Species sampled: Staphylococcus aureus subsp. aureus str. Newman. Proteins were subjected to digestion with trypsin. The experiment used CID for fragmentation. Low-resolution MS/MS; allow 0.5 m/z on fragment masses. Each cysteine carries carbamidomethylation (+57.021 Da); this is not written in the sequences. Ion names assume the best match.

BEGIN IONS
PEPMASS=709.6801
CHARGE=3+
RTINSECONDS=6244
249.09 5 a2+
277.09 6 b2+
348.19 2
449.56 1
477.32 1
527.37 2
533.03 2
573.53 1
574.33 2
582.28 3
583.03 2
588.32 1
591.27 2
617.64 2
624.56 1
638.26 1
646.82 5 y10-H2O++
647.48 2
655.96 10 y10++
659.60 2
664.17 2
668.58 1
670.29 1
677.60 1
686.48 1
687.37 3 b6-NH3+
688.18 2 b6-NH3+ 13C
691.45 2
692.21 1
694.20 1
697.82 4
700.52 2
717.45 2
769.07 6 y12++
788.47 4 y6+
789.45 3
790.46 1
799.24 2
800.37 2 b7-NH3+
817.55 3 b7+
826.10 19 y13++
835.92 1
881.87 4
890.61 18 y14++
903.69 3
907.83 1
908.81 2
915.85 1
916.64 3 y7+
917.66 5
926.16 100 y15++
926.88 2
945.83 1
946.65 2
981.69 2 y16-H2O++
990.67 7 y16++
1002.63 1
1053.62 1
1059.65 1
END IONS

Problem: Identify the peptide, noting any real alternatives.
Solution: FEAENLIEQHQAENWLR
Probability: 99%

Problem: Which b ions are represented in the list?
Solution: b2 and b7.

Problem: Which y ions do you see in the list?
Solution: y6, y7, y10, y12, y13, y14, y15 and y16.

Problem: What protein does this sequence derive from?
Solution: protein-serine/threonine phosphatase (NWMN_1129, A0A0H3K886), residues 60 to 76.